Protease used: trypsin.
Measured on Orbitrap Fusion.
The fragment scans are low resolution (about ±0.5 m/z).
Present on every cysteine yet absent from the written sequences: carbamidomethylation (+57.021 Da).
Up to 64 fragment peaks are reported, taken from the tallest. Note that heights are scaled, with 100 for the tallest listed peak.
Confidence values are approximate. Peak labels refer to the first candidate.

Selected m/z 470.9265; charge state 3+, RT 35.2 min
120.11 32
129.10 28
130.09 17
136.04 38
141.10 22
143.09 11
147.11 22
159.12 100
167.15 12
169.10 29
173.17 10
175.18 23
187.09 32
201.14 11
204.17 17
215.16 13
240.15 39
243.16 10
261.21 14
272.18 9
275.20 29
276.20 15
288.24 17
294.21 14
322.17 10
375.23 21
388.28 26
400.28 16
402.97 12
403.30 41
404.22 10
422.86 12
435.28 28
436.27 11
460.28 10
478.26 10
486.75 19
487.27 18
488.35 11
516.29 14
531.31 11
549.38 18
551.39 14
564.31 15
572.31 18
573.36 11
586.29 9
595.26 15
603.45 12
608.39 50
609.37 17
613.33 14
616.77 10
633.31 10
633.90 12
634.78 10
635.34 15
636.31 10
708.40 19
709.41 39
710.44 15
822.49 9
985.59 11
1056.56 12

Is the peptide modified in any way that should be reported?
No, none to report.

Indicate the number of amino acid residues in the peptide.
14 amino acid residues.

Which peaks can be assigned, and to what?
147.11 [y1] | 204.17 [y2] | 275.20 [y3] | 388.28 [y4] | 551.39 [y5] | 608.39 [y6] | 709.41 [y7] | 822.49 [y8] | 985.59 [y9] | 1056.56 [y10] | 564.31 [y11(2+)] | 613.33 [y12(2+)] | 187.09 [b2] | 633.31 [b13(2+)] | 129.10 [y1-H2O] | 169.10 [b2-H2O] | 159.12 [a2] | 136.04 [Imm-Y] | 609.37 [y6 isotope] | 710.44 [y7 isotope]

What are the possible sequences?
SVPAAYLTGYLAGK
Confidence: 99%

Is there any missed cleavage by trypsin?
Count: 0.

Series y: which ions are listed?
y1, y2, y3, y4, y5, y6, y7, y8, y9, y10, y11 and y12.

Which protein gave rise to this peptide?
Large ribosomal subunit protein uL18 (rpl18, A9A595), residues 74 to 87.

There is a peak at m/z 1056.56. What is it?
Ion y10 is the peak at m/z 1056.56: the last 10 residues (AYLTGYLAGK), charge 1+.